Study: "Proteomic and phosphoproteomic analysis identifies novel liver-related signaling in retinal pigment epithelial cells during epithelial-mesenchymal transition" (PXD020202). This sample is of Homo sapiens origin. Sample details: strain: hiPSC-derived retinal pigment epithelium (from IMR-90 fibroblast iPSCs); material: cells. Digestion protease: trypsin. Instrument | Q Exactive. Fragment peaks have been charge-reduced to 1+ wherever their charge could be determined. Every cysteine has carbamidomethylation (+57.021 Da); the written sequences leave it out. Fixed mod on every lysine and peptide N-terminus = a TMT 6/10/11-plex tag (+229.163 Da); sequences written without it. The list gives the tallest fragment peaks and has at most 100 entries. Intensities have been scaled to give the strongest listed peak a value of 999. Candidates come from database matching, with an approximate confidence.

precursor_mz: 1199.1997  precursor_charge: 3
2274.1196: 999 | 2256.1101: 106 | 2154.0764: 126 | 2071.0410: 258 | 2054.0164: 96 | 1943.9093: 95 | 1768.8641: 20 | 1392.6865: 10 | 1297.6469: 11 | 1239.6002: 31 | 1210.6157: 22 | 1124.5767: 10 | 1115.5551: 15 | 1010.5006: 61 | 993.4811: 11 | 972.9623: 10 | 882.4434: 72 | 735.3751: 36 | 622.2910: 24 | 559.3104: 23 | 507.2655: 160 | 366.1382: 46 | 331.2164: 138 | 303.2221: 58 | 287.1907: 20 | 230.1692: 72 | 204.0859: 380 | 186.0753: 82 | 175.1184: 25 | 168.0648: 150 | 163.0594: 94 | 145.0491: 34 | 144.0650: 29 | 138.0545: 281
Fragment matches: Y1 2274.12, oxonium HexNAc 204.09, oxonium HexNAc fragment 138.05, Y0 2071.04, y4 507.27, oxonium HexNAc-2H2O 168.06, b1 331.22, oxonium HexNAc-H2O 186.08, intact tag 230.17, y7 882.44, y8 1010.50, a1 303.22, oxonium HexHexNAc 366.14, y6 735.38, oxonium HexNAc fragment 144.07, y1 175.12, y5 622.29, b3 559.31, y10 1210.62, y8-NH3 993.48, y11 1297.65
Rank 1: TPMTNSSIQFLDNAFR plus an N-glycan near 1525 Da; its composition is open (0.90)